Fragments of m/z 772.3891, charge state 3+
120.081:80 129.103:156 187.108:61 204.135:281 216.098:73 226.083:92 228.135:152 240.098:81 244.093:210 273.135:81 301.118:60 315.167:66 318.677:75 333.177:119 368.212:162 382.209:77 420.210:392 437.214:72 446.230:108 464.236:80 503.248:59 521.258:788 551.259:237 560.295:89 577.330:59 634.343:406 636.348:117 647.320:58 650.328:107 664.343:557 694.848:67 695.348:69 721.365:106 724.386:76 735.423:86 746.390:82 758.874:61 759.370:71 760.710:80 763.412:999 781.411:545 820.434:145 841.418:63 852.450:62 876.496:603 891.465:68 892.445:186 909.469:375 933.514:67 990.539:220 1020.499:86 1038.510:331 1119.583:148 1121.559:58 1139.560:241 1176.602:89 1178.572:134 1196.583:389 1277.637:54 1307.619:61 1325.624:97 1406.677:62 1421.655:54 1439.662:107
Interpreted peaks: y1 +K[Carbamidomethyl] = 204.135; y2 +E = 333.177; y3 +S = 420.210; y4 +T = 521.258; y5 +I = 634.343; y6 +F = 781.411; y7 +Q = 909.469; y8 +E = 1038.510; y9 +T = 1139.560; y10 +G = 1196.583; y11 +E = 1325.624; y12 +N = 1439.662; b4 = 437.214; b5 +N = 551.259; b6 +I = 664.343; b7 +V = 763.412; b7 2+ = 382.209; b8 +I = 876.496; b9 +N = 990.539; b10 +E = 1119.583; b10 2+ = 560.295; b11 +G = 1176.602; b15 2+ = 841.418; y1-NH3 = 187.108; y2-H2O = 315.167; y4-H2O = 503.248; y7-H2O = 891.465; y7-NH3 = 892.445; y7-H2O 2+ = 446.230; y8-H2O = 1020.499; y9-H2O = 1121.559; y10-H2O = 1178.572; y11-H2O = 1307.619; y12-H2O = 1421.655; b6-NH3 = 647.320; b7-NH3 = 746.390; b13-H2O 2+ = 694.848; b14-H2O 2+ = 758.874; b14-NH3 2+ = 759.370; a6 = 636.348; internal-NE-CO = 216.098; internal-NE-H2O = 226.083; internal-NI = 228.135; internal-NE = 244.093; F immonium = 120.081; b13-H2O 2+ M+1 = 695.348
ID: LGEHNIVINEGTEQFITSEK[Carbamidomethyl]
Conf.: weak
Not ruled out: LGEHNIVINEGTEQFITSE[Carbamidomethyl]K (very weak)
The peaks do not settle the modification site.
Observed mass: 2314.145 Da

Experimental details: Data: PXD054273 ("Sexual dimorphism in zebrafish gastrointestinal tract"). The sample was obtained from Danio rerio. Recorded for this sample: material: gastrointestinal tract. Protease for the digest: trypsin. MS/MS on Q Exactive HF, fragmentation by HCD.